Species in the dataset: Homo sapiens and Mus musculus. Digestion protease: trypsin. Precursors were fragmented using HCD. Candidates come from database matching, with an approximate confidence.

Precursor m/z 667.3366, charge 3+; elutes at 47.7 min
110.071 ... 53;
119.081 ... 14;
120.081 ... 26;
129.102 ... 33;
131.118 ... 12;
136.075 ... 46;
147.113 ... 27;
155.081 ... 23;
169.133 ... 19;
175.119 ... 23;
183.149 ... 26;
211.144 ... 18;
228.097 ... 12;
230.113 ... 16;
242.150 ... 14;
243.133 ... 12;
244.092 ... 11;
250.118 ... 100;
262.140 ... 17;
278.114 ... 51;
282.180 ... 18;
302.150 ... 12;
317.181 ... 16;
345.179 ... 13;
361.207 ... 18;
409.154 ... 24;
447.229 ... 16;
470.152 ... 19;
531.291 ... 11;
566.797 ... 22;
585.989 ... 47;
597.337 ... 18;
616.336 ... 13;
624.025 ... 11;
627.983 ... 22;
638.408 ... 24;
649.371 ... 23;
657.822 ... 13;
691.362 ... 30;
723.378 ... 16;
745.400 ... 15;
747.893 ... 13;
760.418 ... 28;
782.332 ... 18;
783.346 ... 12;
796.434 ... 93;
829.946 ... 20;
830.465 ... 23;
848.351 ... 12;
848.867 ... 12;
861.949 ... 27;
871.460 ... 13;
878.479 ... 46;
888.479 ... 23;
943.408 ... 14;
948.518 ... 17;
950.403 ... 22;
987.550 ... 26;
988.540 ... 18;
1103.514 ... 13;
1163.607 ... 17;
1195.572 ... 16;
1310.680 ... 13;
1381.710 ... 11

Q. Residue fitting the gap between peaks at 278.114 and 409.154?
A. Measured gap 131.040 versus residue mass 131.040: a match to methionine (M).

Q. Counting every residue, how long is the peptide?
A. A total of 17 residues.

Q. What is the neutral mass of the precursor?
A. Neutral mass = 3 × (m/z − 1.00728) = 1998.988 Da.

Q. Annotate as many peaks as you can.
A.
| m/z | ion |
|---|---|
| 147.113 | y1 |
| 262.140 | y2 |
| 361.207 | y3 |
| 597.337 | y5 |
| 948.518 | y8 |
| 1163.607 | y10 |
| 1310.680 | y11 |
| 1381.710 | y12 |
| 691.362 | y12++ |
| 747.893 | y13++ |
| 796.434 | y14++ |
| 531.291 | y14+++ |
| 861.949 | y15++ |
| 278.114 | b2 |
| 409.154 | b3 |
| 129.102 | y1-H2O |
| 250.118 | a2 |
| 183.149 | int(PL-CO) |
| 211.144 | int(PL) |
| 282.180 | int(PLA) |
| 110.071 | imm(H) |
| 120.081 | imm(F) |
| 136.075 | imm(Y) |

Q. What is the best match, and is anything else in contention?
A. NYMPLAFSQHTIHVVDK
Estimated confidence: very strong